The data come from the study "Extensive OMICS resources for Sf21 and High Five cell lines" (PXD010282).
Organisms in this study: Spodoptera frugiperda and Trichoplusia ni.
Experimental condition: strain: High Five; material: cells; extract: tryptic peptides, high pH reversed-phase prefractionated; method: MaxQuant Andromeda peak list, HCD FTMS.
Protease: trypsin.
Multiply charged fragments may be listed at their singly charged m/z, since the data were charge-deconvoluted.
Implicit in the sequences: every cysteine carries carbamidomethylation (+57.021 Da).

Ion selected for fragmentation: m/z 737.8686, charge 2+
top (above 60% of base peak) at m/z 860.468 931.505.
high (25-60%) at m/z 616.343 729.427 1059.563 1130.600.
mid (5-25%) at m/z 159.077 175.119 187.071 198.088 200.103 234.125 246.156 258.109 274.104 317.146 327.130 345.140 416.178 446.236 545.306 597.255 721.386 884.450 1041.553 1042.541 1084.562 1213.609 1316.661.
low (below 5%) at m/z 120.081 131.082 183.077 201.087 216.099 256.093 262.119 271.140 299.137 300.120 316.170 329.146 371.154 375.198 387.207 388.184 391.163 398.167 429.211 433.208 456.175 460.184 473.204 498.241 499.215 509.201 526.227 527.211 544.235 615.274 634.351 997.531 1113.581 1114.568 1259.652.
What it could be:
1. ASGEAQAMLAVAEAR | 0.99
Modifications: none
Theoretical neutral mass: 1473.7246 Da
Precursor mass error: -1.3 ppm
Explained intensity: 86%
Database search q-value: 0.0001
Precursor neutral mass: 1473.723 Da
Peak assignments:
m/z 175.12: y1+
m/z 246.16: y2+
m/z 375.20: y3+
m/z 446.24: y4+
m/z 545.31: y5+
m/z 616.34: y6+
m/z 729.43: y7+
m/z 860.47: y8+
m/z 931.51: y9+
m/z 1059.56: y10+
m/z 1130.60: y11+
m/z 1259.65: y12+
m/z 1316.66: y13+
m/z 159.08: b2+
m/z 216.10: b3+
m/z 345.14: b4+
m/z 416.18: b5+
m/z 544.24: b6+
m/z 615.27: b7+
m/z 429.21: y4-NH3+
m/z 1041.55: y10-H2O+
m/z 1042.54: y10-NH3+
m/z 1113.58: y11-NH3+
m/z 198.09: b3-H2O+
m/z 327.13: b4-H2O+
m/z 398.17: b5-H2O+
m/z 526.23: b6-H2O+
m/z 527.21: b6-NH3+
m/z 131.08: a2+
m/z 317.15: a4+
m/z 388.18: a5+
m/z 183.08: internal EA-H2O
m/z 187.07: internal GE
m/z 200.10: internal AQ
m/z 201.09: internal EA
m/z 256.09: internal SGE-H2O
m/z 258.11: internal GEA
m/z 271.14: internal AQA
m/z 274.10: internal SGE
m/z 316.17: internal AML
m/z 329.15: internal EAQ
m/z 387.21: internal AMLA